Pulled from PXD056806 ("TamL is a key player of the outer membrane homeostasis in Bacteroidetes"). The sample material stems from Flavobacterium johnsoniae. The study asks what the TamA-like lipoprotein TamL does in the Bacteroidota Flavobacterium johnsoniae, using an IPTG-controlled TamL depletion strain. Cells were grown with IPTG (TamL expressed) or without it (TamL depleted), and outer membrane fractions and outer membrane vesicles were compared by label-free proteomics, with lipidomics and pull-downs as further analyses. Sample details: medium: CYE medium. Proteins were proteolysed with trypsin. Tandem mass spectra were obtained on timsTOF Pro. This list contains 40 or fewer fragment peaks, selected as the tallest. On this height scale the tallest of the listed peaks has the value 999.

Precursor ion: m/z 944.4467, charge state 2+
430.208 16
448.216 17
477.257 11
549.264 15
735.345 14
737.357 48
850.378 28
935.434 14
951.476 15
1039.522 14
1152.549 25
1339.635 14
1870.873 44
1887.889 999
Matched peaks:
mz,ion
737.357,y6
951.476,y8 +TI
1339.635,y11 +WDS
448.216,b4
549.264,b5 +T
735.345,b6 +W
850.378,b7 +D
430.208,b4-18
935.434,precursor-18(2+)
1887.889,precursor
Possible peptides:
* GDKFTWDSTINFSQNK, 90%
Elemental formula: C84H122N22O28
Intensity explained: 93%
Backbone bonds with an ion: 6 of 15
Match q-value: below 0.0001
Protein's organism: Flavobacterium johnsoniae